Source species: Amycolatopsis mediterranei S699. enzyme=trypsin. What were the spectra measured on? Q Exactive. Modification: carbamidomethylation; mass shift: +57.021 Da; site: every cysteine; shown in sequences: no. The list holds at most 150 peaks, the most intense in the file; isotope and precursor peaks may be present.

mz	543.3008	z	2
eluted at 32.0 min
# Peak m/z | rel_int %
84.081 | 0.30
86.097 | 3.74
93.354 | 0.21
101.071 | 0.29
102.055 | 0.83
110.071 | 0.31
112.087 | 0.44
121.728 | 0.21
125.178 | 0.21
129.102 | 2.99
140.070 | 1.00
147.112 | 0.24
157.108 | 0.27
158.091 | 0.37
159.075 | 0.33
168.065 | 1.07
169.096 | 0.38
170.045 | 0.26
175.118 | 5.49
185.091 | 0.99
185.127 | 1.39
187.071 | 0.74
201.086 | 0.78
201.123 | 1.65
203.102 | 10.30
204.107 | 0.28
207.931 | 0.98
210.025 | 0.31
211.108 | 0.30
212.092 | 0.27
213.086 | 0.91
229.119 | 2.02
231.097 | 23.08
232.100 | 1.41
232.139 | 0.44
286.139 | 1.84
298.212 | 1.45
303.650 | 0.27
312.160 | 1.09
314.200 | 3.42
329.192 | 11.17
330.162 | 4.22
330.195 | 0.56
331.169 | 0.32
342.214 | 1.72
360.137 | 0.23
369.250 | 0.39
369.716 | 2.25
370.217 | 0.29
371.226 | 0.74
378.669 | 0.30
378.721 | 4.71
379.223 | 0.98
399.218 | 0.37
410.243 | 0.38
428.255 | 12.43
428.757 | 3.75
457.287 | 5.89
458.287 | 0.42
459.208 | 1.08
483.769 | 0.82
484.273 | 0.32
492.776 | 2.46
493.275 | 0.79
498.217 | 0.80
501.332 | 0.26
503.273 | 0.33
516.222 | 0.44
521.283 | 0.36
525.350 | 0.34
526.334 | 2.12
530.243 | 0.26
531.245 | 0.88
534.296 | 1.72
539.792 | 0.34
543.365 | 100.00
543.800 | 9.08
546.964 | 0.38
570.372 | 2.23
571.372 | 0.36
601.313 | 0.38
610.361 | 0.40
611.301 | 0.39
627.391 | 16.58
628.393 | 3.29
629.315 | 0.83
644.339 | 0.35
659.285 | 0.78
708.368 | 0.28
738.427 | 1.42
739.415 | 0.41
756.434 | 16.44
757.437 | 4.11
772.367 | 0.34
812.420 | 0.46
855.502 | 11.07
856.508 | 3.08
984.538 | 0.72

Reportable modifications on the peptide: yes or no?
None to report.

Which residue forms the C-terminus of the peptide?
Arginine (R)

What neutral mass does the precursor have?
M = (m/z − 1.00728) × 2 = 1084.587 Da.

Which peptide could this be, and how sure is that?
TEVEGLKPGR (almost certain)

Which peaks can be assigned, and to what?
175.118,y1 +R
232.139,y2 +G
329.192,y3 +P
457.287,y4 +K
570.372,y5 +L
627.391,y6 +G
314.200,y6^2+
756.434,y7 +E
378.721,y7^2+
855.502,y8 +V
428.255,y8^2+
984.538,y9 +E
492.776,y9^2+
231.097,b2 +TE
330.162,b3 +V
459.208,b4 +E
629.315,b6 +GL
157.108,y1-H2O
158.091,y1-NH3
610.361,y6-NH3
738.427,y7-H2O
739.415,y7-NH3
369.716,y7-H2O^2+
483.769,y9-H2O^2+
213.086,b2-H2O
498.217,b5-H2O
611.301,b6-H2O
203.102,a2
601.313,a6
534.296,prec-H2O^2+
159.075,EG-CO internal
187.071,EG internal
201.123,EV-CO internal
211.108,EV-H2O internal
229.119,EV internal
286.139,VEG internal
84.081,immonium K-NH3
86.097,immonium L/I
102.055,immonium E
112.087,immonium R-NH3
204.107,a2 M+1
232.100,b2 M+1
330.195,y3 M+1
331.169,b3 M+1
370.217,y7-H2O^2+ M+1
379.223,y7^2+ M+1
428.757,y8^2+ M+1
458.287,y4 M+1
484.273,y9-H2O^2+ M+1
493.275,y9^2+ M+1
571.372,y5 M+1
628.393,y6 M+1
757.437,y7 M+1
856.508,y8 M+1

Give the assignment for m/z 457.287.
For m/z 457.287, the assignment is y4: the last 4 residues (KPGR), charge 1+.

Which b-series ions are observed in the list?
b2, b3, b4 and b6.

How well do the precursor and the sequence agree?
Compared with the calculated m/z (543.3011), the error amounts to -0.6 ppm.

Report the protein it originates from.
Methyltransferase domain-containing protein (RAM_06735, A0A9R0U6Q4), residues 40 to 49.